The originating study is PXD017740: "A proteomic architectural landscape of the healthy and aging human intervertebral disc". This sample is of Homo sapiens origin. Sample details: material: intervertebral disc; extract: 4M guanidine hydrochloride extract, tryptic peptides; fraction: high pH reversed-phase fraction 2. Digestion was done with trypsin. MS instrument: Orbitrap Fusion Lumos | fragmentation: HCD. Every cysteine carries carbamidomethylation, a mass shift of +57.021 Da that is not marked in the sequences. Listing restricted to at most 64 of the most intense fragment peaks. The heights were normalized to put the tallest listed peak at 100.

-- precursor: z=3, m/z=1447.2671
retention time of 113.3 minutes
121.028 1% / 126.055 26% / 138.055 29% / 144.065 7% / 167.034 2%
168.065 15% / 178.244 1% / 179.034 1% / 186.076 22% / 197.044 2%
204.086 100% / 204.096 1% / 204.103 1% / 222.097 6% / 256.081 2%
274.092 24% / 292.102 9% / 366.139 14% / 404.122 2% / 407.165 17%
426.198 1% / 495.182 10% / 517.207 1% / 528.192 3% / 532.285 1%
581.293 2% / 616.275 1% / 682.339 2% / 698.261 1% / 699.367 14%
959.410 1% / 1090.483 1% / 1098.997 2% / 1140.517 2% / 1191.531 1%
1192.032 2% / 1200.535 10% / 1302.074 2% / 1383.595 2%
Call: DQCIVDDITYNVNDTFHK with an N-glycan of about 2143 Da, composition not settled (confidence 90%)
Precursor neutral mass: 4338.779 Da
Ion assignments: 138.055 -> oxonium HexNAc fragment, 144.065 -> oxonium HexNAc fragment, 168.065 -> oxonium HexNAc-2H2O, 186.076 -> oxonium HexNAc-H2O, 204.086 -> oxonium HexNAc, 366.139 -> oxonium HexHexNAc, 404.122 -> b3, 517.207 -> b4, 528.192 -> oxonium Hex2HexNAc, 532.285 -> y4, 616.275 -> b5, 959.410 -> b8, 1098.997 -> Y0(2+), 1200.535 -> Y1(2+), 1302.074 -> Y2(2+)